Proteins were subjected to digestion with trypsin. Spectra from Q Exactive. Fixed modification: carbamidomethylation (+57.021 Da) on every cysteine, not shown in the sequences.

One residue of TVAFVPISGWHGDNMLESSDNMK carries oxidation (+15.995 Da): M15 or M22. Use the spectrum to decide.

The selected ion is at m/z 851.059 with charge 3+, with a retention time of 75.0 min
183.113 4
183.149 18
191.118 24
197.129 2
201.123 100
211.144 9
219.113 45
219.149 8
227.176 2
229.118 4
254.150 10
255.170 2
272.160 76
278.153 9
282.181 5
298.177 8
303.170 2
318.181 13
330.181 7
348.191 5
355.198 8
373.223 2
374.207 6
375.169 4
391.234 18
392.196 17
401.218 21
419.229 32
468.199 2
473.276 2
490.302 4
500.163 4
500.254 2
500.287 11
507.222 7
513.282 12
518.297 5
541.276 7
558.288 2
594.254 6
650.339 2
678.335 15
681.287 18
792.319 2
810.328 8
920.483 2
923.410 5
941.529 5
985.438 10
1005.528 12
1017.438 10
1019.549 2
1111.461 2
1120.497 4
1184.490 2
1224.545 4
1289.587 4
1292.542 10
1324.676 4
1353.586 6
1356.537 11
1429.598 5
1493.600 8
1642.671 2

Supporting ion data: y2 at 278.153, y3 at 392.196 and y6 at 681.287. Fit: M15, not M22. Answer: M15 (TVAFVPISGWHGDNM(+15.99)LESSDNMK).

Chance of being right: 99%
Ion assignments: 183.113: b2-H2O | 183.149: int(PI-CO) | 191.118: int(AF-CO) | 197.129: int(VP) | 201.123: b2 | 211.144: int(PI) | 219.113: int(AF) | 254.150: b3-H2O | 272.160: b3 | 278.153: y2 | 298.177: int(PIS) | 318.181: int(VAF) | 355.198: int(PISG) | 375.169: y3-NH3 | 391.234: a4 | 392.196: y3 | 401.218: b4-H2O | 419.229: b4 | 468.199: int(SGWH) | 490.302: a5 | 500.287: b5-H2O | 507.222: y4 | 518.297: b5 | 541.276: int(PISGW) | 594.254: y5 | 678.335: int(PISGWH) | 681.287: y6 | 792.319: y7-H2O | 810.328: y7 | 923.410: y8 | 985.438: y18-CH4SO++ | 1017.438: y18++ | 1120.497: y10-CH4SO | 1184.490: y10 | 1292.542: y12-CH4SO | 1356.537: y12 | 1429.598: y13-CH4SO | 1493.600: y13